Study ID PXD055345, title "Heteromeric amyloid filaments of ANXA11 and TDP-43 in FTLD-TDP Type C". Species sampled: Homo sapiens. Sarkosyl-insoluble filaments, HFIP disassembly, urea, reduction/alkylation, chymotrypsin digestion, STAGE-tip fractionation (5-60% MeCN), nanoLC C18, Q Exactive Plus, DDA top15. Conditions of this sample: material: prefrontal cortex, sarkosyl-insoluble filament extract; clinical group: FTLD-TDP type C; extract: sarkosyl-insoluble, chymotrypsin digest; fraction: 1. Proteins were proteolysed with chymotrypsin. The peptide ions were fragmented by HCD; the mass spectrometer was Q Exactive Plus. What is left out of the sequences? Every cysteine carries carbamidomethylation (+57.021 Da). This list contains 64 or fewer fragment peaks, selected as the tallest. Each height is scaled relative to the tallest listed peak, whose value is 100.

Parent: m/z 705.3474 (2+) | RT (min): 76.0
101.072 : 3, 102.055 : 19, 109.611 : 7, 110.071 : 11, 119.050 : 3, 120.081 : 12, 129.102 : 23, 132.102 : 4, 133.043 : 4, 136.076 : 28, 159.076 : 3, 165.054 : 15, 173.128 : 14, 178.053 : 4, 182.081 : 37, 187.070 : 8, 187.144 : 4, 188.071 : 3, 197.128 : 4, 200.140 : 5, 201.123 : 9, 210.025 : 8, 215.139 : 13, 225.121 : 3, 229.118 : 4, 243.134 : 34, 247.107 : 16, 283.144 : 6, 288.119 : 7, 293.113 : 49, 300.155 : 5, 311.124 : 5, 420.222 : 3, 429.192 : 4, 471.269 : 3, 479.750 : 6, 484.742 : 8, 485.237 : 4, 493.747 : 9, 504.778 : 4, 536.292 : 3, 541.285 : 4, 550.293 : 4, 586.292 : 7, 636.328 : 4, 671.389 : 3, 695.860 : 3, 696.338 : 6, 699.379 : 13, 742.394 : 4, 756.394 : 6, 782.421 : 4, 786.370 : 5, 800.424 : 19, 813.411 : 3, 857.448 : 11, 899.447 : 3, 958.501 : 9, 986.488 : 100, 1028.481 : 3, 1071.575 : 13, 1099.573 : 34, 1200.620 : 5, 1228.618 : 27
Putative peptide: SLNRDLTGELEY
Confidence: 99%
Other candidates: -
Cleavages seen: 9 of 11 | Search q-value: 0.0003 | Source protein: PITH domain-containing protein 1 (PITHD1, Q9GZP4) | Position in protein: 128-139 | Measured neutral mass: 1408.680 Da
Peak identities:
101.072 : 3 = ?, 102.055 : 19 = E immonium, 109.611 : 7 = ?, 110.071 : 11 = ?, 119.050 : 3 = ?, 120.081 : 12 = ?, 129.102 : 23 = ?, 132.102 : 4 = ?, 133.043 : 4 = ?, 136.076 : 28 = Y immonium, 159.076 : 3 = TG internal, 165.054 : 15 = ?, 173.128 : 14 = a2, 178.053 : 4 = ?, 182.081 : 37 = y1, 187.070 : 8 = GE internal, 187.144 : 4 = LT-CO internal, 188.071 : 3 = ?, 197.128 : 4 = LT-H2O internal, 200.140 : 5 = ?, 201.123 : 9 = b2, 210.025 : 8 = ?, 215.139 : 13 = LT internal, 225.121 : 3 = EL-H2O internal, 229.118 : 4 = DL internal, 243.134 : 34 = EL internal, 247.107 : 16 = ?, 283.144 : 6 = ?, 288.119 : 7 = TGE internal, 293.113 : 49 = y2-H2O, 300.155 : 5 = GEL internal, 311.124 : 5 = y2, 420.222 : 3 = b8-H2O++, 429.192 : 4 = ?, 471.269 : 3 = b4, 479.750 : 6 = ?, 484.742 : 8 = b9-H2O++, 485.237 : 4 = b9-NH3++, 493.747 : 9 = b9++, 504.778 : 4 = ?, 536.292 : 3 = ?, 541.285 : 4 = b10-H2O++, 550.293 : 4 = b10++, 586.292 : 7 = b5, 636.328 : 4 = ?, 671.389 : 3 = ?, 695.860 : 3 = ?, 696.338 : 6 = p-H2O++, 699.379 : 13 = b6, 742.394 : 4 = ?, 756.394 : 6 = ?, 782.421 : 4 = b7-H2O, 786.370 : 5 = ?, 800.424 : 19 = b7, 813.411 : 3 = ?, 857.448 : 11 = b8, 899.447 : 3 = ?, 958.501 : 9 = a9, 986.488 : 100 = b9, 1028.481 : 3 = ?, 1071.575 : 13 = a10, 1099.573 : 34 = b10, 1200.620 : 5 = a11, 1228.618 : 27 = b11